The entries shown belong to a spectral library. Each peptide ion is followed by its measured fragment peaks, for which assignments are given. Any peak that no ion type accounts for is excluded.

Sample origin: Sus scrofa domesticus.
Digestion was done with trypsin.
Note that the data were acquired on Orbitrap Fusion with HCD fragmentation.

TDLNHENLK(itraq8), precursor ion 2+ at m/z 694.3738
110.0714  0.54 (Imm-H)
217.0828  0.26 (b2)
305.2079  0.51 (cleaved tag)
451.3135  1.00 (y1)
472.7739  0.17 (y5(2+))
564.4041  0.14 (y2)
581.2631  0.19 (b5)
678.4402  0.26 (y3)
710.3152  0.14 (b6)
807.4813  0.22 (y4)
Reliability: confident

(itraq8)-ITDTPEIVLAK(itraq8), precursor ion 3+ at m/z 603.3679
185.1651  0.12 (int. IV-CO)
199.1080  0.10 (int. TP)
213.1603  0.07 (int. IV)
227.1029  0.34 (int. PE)
340.1865  0.07 (int. PEI)
418.2923  0.54 (b1)
451.3138  0.83 (y1)
519.3433  0.08 (b2)
522.3513  0.82 (y2)
634.3649  0.41 (b3)
635.4467  0.36 (y3)
717.4035  0.21 (b4-H2O)
734.5182  0.12 (y4)
735.4105  0.53 (b4)
933.5175  0.09 (a6)
961.5110  1.00 (b6)
1046.6021  0.06 (a7)
1074.5940  0.31 (b7)
1173.6672  0.07 (b8)
Reliability: confident